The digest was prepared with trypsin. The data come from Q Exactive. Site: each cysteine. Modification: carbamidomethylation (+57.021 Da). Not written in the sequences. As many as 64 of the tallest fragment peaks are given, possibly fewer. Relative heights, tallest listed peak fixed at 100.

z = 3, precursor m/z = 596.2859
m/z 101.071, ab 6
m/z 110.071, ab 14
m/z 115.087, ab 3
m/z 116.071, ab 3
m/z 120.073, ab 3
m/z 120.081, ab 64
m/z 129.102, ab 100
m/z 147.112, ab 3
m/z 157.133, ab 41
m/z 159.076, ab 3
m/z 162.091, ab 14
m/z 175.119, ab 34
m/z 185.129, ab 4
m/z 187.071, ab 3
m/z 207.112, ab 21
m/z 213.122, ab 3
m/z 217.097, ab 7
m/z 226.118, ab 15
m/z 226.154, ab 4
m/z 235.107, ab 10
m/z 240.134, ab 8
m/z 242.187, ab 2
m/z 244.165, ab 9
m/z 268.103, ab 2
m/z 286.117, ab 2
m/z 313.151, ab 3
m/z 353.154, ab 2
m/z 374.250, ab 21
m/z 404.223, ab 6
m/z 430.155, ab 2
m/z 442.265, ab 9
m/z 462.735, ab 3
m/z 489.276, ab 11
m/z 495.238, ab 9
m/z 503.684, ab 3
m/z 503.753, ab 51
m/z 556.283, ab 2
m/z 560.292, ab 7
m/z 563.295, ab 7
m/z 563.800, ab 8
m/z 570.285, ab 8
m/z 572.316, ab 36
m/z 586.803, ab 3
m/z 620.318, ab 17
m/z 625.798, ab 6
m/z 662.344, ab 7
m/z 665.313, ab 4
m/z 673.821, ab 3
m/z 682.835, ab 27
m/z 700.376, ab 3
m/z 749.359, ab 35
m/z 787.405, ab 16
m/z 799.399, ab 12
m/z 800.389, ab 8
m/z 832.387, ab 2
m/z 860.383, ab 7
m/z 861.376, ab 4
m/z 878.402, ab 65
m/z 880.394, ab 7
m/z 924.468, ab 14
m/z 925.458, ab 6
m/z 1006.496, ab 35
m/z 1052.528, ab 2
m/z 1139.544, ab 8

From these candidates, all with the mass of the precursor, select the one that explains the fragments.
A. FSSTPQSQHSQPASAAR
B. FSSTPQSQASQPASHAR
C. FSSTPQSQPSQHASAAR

Best fit: A
Matched fragment ions of the b and y series: 12 for A, 8 for B and 9 for C.

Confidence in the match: confident
Fragment matches: 120.081 Imm-F; 572.316 y6; 175.119 y1; 682.835 y13++; 207.112 a2; 787.405 y8; 110.071 Imm-H; 924.468 y9; 235.107 b2; 570.285 y11++; 1139.544 y11; 217.097 b2-H2O; 625.798 y12-NH3++; 101.071 Imm-Q; 404.223 y4; 700.376 y7; 462.735 y9++; 313.151 int(PQS); 673.821 y13-H2O++; 353.154 int(SQH); 1052.528 y10